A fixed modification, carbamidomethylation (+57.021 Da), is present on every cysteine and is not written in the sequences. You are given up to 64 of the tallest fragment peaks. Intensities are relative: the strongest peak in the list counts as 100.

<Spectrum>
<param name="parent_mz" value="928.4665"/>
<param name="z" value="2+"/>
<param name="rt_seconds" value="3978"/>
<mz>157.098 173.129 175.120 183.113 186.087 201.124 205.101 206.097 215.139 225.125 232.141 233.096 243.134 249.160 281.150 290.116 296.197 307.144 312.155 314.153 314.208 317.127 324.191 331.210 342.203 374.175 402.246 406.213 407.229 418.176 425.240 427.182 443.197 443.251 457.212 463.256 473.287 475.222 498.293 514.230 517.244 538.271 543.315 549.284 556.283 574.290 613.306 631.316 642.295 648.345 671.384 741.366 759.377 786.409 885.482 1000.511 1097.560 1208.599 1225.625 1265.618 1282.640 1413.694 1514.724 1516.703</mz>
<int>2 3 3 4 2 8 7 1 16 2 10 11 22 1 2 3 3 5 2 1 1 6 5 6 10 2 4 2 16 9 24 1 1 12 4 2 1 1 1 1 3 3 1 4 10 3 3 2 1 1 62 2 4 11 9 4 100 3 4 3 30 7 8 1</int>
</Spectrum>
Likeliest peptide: EIVTMGQPDVDPTAAVGR
Confidence: 99%
Calculated monoisotopic mass: 1854.9146 Da; From protein: tRNA uridine(34) hydroxylase (trhO, A1B0B8); Location: 107-124; Order taken from the database: E1-I2, P12-T13
Ion assignments:
y1	175.120
y2	232.141
y3	331.210
y4	402.246
y5	473.287
y7	671.384
y8	786.409
y9	885.482
y10	1000.511
y11	1097.560
y11^2	549.284
y12	1225.625
y12^2	613.306
y13	1282.640
y14	1413.694
y15	1514.724
b2	243.134
b3	342.203
b4	443.251
b5	574.290
b6	631.316
b7	759.377
y12-NH3	1208.599
y13-NH3	1265.618
b2-H2O	225.125
b3-H2O	324.191
b4-H2O	425.240
b5-H2O	556.283
b7-H2O	741.366
a2	215.139
a3	314.208
int VG	157.098
int VT-CO	173.129
int VT-H2O	183.113
int GQ	186.087
int VT	201.124
int TM-CO	205.101
int TM	233.096
int TMG	290.116
int PDV	312.155
int MGQ	317.127
int TMGQ	418.176
int PDVD	427.182

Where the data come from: Source organism: Paracoccus denitrificans PD1222. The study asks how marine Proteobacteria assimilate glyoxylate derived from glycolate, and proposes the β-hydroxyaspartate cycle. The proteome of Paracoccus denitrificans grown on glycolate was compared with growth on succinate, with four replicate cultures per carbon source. Conditions of this sample: strain: PD1222; material: cells; time: mid-exponential phase; extract: SDS lysate, tryptic peptides (SP3). Proteolysis: trypsin. The instrument in this experiment was Q Exactive.